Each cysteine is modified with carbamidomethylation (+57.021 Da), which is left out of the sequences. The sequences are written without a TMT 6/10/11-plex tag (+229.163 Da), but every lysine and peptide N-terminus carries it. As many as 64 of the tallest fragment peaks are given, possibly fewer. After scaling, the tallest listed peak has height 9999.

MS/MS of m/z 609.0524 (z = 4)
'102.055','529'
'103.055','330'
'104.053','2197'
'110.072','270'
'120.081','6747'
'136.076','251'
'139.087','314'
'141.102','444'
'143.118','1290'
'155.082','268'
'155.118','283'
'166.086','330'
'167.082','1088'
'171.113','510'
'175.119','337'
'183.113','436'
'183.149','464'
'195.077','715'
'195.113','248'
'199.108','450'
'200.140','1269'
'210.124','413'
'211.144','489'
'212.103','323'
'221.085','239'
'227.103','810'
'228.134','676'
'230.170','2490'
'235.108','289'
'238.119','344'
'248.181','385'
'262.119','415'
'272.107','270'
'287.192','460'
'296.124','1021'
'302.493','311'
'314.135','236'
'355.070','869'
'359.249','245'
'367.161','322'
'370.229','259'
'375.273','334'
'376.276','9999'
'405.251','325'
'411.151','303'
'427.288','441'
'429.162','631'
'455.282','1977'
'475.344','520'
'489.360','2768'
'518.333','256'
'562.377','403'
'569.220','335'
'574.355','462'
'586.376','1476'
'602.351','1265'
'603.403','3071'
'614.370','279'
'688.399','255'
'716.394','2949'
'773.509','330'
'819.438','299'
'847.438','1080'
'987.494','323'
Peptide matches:
#1 GPAFNMAS[Phospho]PESDFGINLK [85%]
#2 GPAFNMASPES[Phospho]DFGINLK [10%]
Too few site-determining ions to place the modification firmly.
PTMs: phosphorylation on S8
Formula: C100[13C]8H168N23[15N]2O34PS
Theoretical neutral mass: 2432.1853 Da
Error: -2.0 ppm
Share of listed intensity explained: 78%
Bonds covered: 9 of 17
Protein match: Neuroblast differentiation-associated protein AHNAK (AHNAK, Q09666)
Taxon: Homo sapiens
Precursor neutral mass: 2432.180 Da
Order taken from the database: P2-A3, A7-F13, G14-I15
What each peak is for the leading candidate: E immonium at 102.055, M immonium at 104.053, F immonium at 120.081, internal GI-28 at 143.118, internal GI at 171.113, internal PE-28 at 199.108, internal IN-28 at 200.140, internal PE at 227.103, internal IN at 228.134, whole tag at 230.170, internal FN at 262.119, b1 at 287.192, internal PES-18 at 296.124, internal PES at 314.135, y1-17 at 359.249, y1 at 376.276, a3 at 427.288, internal PESD at 429.162, b3 at 455.282, y2 at 489.360, a4 at 574.355, y3-17 at 586.376, b4 at 602.351, y3 at 603.403, a5 at 688.399, b5 at 716.394, y5 at 773.509, a6 at 819.438, b6 at 847.438, b8-98 at 987.494

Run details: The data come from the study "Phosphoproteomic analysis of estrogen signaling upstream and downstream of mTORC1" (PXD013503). Source species: Homo sapiens. Conditions of this sample: strain: MCF-7; material: cells; mixed conditions: estrogen; estrogen plus rapamycin. The instrument was Q Exactive.